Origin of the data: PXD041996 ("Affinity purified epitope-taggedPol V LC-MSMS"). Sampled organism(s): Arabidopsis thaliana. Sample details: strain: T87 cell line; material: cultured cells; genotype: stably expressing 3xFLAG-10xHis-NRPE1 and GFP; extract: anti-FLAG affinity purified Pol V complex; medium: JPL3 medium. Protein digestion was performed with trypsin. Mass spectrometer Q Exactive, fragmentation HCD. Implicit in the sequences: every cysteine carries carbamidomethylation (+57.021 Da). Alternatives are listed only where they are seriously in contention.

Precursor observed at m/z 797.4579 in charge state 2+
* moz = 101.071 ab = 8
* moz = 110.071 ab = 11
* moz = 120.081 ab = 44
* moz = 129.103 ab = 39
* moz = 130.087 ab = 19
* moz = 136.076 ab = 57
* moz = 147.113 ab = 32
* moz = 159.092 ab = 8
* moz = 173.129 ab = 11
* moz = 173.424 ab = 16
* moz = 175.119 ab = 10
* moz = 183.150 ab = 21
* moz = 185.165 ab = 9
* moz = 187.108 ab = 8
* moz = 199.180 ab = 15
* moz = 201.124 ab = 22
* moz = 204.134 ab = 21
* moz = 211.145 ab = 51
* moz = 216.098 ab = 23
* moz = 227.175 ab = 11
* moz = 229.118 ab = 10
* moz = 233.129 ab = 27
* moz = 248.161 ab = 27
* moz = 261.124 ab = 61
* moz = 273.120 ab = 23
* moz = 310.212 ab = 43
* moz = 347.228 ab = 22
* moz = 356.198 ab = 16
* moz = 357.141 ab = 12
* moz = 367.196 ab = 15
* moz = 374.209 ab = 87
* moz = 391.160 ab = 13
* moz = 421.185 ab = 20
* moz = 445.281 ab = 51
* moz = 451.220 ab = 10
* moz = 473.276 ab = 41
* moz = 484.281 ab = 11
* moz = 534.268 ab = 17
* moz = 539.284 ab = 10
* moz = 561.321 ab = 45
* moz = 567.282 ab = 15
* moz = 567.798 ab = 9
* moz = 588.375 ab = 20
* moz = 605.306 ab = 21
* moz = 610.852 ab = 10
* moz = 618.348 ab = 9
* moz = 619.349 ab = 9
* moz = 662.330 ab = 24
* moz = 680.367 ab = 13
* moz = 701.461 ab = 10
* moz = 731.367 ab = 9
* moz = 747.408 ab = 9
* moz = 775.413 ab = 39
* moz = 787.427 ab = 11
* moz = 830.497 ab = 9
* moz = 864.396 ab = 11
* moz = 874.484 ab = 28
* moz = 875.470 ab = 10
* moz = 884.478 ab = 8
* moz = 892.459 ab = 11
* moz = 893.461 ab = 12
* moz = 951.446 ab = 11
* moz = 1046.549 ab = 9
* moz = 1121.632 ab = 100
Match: YPLVPGHEIAGIVTK
Probability correct: 99%
Chemical formula: C75H120N18O20
Precursor error: +5.4 ppm
Share of listed intensity explained: 66%
Backbone bonds with an ion: 12 of 14
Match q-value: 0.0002
Stretches of unproven order: Y1-P2, P5-G6
Annotated peaks:
110.071  H immonium
129.103  y(1)-H2O
130.087  y(1)-NH3
136.076  Y immonium
147.113  y(1)
173.129  int. VT-CO
183.150  int. PL-CO
201.124  int. VT
211.145  int. PL
233.129  a(2)
248.161  y(2)
261.124  b(2)
310.212  int. PLV
347.228  y(3)
356.198  b(3)-H2O
374.209  b(3)
421.185  int. PGHE
445.281  a(4)
473.276  b(4)
484.281  y(9)++
534.268  int. PGHEI
539.284  b(10)++
561.321  y(11)++
567.798  b(11)++
588.375  y(6)
605.306  int. PGHEIA
610.852  y(12)++
701.461  y(7)
830.497  y(8)
893.461  b(8)
1121.632  y(11)